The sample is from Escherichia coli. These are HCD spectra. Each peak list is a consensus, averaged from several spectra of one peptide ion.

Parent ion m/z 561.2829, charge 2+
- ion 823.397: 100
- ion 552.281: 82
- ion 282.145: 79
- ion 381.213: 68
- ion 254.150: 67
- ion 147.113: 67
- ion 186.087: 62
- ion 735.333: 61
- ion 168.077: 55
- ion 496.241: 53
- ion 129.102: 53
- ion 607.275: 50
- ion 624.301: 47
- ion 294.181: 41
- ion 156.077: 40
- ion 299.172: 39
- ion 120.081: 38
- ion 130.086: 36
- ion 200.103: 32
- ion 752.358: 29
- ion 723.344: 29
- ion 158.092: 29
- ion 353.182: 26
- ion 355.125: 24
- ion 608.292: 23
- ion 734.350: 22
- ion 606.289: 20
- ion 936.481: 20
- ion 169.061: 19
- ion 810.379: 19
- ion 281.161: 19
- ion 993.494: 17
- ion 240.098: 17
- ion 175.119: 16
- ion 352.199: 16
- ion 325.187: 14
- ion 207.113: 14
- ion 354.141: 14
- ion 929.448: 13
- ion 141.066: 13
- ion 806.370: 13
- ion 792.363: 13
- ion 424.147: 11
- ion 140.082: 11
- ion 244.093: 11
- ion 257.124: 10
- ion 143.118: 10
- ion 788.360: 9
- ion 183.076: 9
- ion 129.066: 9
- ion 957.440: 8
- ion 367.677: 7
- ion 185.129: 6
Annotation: y1 = 147.113, y2 = 294.181, y3 = 381.213, y4 = 496.241, y5 = 624.301, y6 = 752.358, y7 = 823.397, y8 = 936.481, y9 = 993.494, b2 = 186.087, b3 = 299.172, y1-H2O = 129.102, y1-NH3 = 130.086, y5-H2O = 606.289, y5-NH3 = 607.275, y6-H2O = 734.350, y6-NH3 = 735.333, y6-H2O++ = 367.677, y7-NH3 = 806.370, b2-H2O = 168.077, b2-NH3 = 169.061, b3-H2O = 281.161, b3-NH3 = 282.145, b4-H2O = 352.199, b4-NH3 = 353.182, b7-H2O = 723.344, b8-H2O = 810.379, b9-H2O = 957.440, a2 = 158.092, precursor-H2O++ = 552.281, IA internal = 185.129, AQ internal = 200.103, QN(deam) internal = 244.093, QQ internal = 257.124, imm. F = 120.081
Shortlist:
1) QGIAQQN(deam)SFK, high, 99%
Molecular formula: C48H76N14O17